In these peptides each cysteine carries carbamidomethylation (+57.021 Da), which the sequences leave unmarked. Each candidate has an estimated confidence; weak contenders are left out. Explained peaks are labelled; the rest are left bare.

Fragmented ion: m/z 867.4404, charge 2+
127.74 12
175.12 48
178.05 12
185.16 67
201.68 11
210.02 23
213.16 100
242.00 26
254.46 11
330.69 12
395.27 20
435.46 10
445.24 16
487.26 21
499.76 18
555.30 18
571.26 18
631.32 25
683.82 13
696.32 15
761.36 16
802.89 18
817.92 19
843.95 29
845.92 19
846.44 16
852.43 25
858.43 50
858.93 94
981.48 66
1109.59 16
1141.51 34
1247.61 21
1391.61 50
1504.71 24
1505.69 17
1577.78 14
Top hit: unidentified

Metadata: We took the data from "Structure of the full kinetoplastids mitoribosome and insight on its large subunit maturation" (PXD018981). The study's record names Leishmania tarentolae and Trypanosoma cruzi cruzi. The peptides were measured on Q Exactive.